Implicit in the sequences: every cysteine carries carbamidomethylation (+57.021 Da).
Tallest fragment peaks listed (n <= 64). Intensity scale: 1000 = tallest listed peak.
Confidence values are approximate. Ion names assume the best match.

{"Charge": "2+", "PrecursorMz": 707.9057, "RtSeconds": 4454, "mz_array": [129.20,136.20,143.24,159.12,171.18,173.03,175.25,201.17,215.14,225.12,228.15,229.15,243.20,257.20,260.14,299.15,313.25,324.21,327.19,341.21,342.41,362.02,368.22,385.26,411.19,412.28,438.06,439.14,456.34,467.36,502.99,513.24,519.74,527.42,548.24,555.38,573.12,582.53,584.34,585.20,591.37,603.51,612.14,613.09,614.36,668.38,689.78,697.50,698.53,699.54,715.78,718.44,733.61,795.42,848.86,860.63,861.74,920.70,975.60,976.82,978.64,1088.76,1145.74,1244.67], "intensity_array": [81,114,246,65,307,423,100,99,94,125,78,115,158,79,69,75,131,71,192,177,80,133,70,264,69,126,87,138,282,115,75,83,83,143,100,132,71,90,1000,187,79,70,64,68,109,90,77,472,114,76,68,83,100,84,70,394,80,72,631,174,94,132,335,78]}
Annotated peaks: y1 +R = 175.25 | y3 +PI = 385.26 | y4 +A = 456.34 | y5 +A = 527.42 | y6 +G = 584.34 | y7 +L = 697.50 | y8 +Y = 860.63 | y9 +D = 975.60 | y10 +L = 1088.76 | y11 +G = 1145.74 | y12 +V = 1244.67 | b2 +VA = 171.18 | b4 +VG = 327.19 | b6 +LD = 555.38 | b7 +Y = 718.44 | y3-NH3 = 368.22 | a2 = 143.24 | a4 = 299.15 | a5 = 412.28 | imm Y = 136.20 | y6+i = 585.20 | y7+i = 698.53 | y8+i = 861.74
Top hit: VAVGLDYLGAAPIR
Conf.: firm, 99%
Molecular formula: C65H107N17O18
Calculated monoisotopic mass: 1413.7980 Da
Explained intensity: 57%
Backbone bonds with an ion: 11 of 13
Neutral mass: 1413.797 Da

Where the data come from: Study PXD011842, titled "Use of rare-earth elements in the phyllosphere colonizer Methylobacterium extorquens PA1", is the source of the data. The specimen is from Methylorubrum extorquens PA1. The protease here was trypsin. Spectra were recorded on Orbitrap Fusion using HCD fragmentation. Expect fragment mass errors of up to 0.5 m/z.